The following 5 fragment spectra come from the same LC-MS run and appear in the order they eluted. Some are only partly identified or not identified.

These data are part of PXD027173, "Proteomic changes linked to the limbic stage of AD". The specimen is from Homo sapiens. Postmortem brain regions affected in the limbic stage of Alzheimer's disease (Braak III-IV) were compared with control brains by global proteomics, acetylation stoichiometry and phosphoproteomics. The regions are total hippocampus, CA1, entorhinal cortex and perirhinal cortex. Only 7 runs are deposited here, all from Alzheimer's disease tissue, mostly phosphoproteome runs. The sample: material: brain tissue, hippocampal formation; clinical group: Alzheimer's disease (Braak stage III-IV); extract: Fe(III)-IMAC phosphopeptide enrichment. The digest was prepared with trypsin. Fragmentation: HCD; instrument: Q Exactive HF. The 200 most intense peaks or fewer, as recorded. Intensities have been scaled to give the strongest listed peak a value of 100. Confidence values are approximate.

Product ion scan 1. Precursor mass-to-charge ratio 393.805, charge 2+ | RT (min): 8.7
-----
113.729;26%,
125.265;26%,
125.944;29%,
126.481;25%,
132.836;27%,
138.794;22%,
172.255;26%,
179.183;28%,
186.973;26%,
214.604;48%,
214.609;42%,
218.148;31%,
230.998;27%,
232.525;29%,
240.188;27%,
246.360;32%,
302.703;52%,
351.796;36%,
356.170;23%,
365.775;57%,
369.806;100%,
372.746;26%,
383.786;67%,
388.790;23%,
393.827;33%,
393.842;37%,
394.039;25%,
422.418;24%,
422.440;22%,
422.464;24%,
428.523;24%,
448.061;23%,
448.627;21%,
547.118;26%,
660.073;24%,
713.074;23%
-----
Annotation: -
Proposed sequence: no peptide assigned

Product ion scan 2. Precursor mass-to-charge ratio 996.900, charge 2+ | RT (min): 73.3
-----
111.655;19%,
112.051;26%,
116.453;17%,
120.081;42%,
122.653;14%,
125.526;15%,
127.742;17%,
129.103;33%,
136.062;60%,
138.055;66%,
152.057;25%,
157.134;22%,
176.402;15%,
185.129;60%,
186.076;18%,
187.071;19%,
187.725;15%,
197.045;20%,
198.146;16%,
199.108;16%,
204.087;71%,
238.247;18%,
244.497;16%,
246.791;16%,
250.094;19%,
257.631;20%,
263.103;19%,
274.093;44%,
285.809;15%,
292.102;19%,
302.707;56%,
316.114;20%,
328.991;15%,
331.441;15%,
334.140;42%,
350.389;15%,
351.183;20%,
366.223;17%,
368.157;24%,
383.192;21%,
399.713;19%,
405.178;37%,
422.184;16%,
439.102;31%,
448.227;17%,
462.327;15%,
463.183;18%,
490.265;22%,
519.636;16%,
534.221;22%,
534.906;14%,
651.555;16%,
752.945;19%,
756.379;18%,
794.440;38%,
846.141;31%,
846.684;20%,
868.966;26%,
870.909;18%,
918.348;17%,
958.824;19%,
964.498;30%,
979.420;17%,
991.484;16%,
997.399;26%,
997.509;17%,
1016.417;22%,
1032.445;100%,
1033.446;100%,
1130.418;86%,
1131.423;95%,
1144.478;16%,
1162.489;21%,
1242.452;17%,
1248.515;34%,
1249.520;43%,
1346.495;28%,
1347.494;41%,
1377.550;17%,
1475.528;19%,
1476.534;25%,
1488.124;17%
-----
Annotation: 120.081 [immonium F] | 129.103 [y1-H2O] | 157.134 [a2] | 185.129 [b2] | 1032.445 [y10-H3PO4] | 1033.446 [y10-H3PO4 M+1] | 1130.418 [y10] | 1131.423 [y10 M+1] | 1242.452 [y11-NH3] | 1248.515 [y12-H3PO4] | 1249.520 [y12-H3PO4 M+1] | 1346.495 [y12] | 1347.494 [y12 M+1] | 1377.550 [y13-H3PO4] | 1475.528 [y13] | 1476.534 [y13 M+1]
Proposed sequence: IAFDAESEPNNSSGS(ph)MEK
Chance of being right: 30%
Lower-ranked matches: IAFDAESEPNNSS(ph)GSMEK (20%); IAFDAESEPNNS(ph)SGSMEK (10%); none of these (40%)
The fragments leave the site open.

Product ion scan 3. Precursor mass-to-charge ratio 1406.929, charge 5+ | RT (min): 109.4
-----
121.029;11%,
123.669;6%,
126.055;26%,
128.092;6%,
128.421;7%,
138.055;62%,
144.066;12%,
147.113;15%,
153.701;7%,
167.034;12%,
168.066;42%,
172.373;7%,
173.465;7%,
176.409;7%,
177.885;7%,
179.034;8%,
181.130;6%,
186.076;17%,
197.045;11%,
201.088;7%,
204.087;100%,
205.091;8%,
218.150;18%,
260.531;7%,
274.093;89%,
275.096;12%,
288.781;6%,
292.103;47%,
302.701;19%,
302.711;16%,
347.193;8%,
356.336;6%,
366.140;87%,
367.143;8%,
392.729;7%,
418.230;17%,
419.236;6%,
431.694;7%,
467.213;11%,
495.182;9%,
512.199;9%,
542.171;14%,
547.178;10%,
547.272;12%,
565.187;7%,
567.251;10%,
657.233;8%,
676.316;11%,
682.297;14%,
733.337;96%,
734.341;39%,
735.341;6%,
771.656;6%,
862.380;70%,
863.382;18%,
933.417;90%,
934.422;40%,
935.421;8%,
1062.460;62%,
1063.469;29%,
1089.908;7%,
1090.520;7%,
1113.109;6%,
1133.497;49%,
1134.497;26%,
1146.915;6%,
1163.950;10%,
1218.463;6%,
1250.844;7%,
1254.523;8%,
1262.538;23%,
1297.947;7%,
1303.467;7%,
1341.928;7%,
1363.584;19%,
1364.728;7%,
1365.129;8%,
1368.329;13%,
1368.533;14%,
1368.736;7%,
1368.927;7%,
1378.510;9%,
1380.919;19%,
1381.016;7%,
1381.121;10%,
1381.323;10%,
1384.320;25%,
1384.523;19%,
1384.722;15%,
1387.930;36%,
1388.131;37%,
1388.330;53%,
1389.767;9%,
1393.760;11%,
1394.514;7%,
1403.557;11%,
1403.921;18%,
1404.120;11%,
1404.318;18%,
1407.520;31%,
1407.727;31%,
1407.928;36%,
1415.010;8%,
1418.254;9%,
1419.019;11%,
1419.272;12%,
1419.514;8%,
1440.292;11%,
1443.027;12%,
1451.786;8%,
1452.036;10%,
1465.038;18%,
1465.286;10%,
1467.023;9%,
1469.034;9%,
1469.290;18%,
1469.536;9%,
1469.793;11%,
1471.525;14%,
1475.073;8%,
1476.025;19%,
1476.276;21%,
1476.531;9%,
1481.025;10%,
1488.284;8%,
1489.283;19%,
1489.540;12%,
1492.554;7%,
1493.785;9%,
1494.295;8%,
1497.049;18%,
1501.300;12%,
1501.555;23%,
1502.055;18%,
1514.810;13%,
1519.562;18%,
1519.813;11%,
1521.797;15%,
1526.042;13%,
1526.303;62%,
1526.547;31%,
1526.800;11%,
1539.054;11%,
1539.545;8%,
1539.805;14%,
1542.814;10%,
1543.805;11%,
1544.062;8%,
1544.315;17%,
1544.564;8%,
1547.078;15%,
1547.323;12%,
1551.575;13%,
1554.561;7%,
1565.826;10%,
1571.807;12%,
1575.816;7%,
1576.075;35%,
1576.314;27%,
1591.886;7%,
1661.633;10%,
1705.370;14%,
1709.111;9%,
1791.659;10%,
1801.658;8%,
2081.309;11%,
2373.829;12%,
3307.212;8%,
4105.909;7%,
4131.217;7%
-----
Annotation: -
Proposed sequence: unassigned

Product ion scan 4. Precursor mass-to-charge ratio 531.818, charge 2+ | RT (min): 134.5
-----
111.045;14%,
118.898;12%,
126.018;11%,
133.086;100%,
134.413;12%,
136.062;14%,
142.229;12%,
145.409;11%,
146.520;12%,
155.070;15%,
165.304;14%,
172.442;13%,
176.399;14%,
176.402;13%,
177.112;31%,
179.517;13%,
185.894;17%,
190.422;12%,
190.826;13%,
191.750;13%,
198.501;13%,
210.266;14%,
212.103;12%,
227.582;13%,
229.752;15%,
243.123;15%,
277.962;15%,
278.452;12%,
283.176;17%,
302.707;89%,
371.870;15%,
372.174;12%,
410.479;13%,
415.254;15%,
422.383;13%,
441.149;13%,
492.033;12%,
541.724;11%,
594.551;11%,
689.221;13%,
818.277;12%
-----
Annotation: -
Proposed sequence: no peptide assigned

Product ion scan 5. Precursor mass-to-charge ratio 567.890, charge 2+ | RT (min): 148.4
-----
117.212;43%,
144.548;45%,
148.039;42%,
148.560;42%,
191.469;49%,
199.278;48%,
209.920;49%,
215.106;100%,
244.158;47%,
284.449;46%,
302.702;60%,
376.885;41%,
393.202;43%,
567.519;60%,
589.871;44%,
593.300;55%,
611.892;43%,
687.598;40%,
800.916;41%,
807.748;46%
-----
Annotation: -
Proposed sequence: none found